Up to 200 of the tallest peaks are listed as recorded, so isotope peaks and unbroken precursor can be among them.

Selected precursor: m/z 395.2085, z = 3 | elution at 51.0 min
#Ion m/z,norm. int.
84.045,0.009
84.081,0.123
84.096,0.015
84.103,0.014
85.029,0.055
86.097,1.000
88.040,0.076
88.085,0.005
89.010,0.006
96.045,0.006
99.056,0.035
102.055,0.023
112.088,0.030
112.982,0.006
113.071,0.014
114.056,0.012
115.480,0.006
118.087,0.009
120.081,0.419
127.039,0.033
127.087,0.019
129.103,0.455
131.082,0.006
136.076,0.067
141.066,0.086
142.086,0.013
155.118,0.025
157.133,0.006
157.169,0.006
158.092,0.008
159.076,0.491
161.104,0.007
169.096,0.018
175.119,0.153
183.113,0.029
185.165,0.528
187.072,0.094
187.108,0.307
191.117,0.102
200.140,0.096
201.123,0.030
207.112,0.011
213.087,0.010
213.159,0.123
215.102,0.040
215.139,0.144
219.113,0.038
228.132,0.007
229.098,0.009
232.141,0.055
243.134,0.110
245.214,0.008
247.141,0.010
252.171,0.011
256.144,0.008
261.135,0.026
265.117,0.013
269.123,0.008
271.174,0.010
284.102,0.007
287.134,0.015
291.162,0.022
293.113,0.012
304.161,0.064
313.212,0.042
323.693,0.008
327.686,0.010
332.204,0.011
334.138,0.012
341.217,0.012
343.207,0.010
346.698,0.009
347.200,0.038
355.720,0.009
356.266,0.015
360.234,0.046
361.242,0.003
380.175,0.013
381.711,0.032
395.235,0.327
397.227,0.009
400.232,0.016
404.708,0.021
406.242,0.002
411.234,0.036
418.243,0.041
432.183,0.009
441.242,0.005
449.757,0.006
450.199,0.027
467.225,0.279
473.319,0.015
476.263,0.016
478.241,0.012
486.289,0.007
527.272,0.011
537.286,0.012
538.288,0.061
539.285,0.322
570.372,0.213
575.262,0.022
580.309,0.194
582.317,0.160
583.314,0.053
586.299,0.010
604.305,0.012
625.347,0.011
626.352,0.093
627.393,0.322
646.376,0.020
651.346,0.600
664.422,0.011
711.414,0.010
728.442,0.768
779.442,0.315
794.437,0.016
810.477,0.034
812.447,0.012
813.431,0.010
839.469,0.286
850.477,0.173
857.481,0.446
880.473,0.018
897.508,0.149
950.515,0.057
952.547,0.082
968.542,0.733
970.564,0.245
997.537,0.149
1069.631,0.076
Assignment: DAFAKAIYER
How sure: almost certain, 99%
Mods: none
Theoretical neutral mass: 1182.6033 Da
Bonds covered: 8 of 9
Species: Homo sapiens
Measured neutral mass: 1182.604 Da
Residues whose order the peaks leave open: D1-A2
Identified fragments:
Imm-E-H2O: 84.045
Imm-K-NH3: 84.081
Imm-L/I: 86.097
a1: 88.040
Imm-E: 102.055
Imm-R-NH3: 112.088
Imm-F: 120.081
Imm-Y: 136.076
y1-NH3: 158.092
a2: 159.076
y1: 175.119
b2: 187.072
int. AKA: 271.174
y2-NH3: 287.134
y2: 304.161
b3: 334.138
y6-NH3^2: 381.711
int. AFAK: 418.243
y3-NH3: 450.199
y3: 467.225
y4: 580.309
b6-H2O: 586.299
b6: 604.305
y5: 651.346
y6: 779.442
y7: 850.477
y8: 997.537
Probable co-eluting peptide: IVIETGPLKGR (3+, m/z 394.91): b2 213.159, y2 232.141, y3 360.234, y4 473.319, y5 570.372, y6 627.393, y7 728.442, y8 857.481, y9 970.564, y10 1069.631

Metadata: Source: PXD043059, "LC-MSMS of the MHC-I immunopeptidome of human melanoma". Source species: Homo sapiens. Experimental condition: extract: MHC class I immunoprecipitated peptides. Protease digestion: not performed. Mass spectrometer used: orbitrap.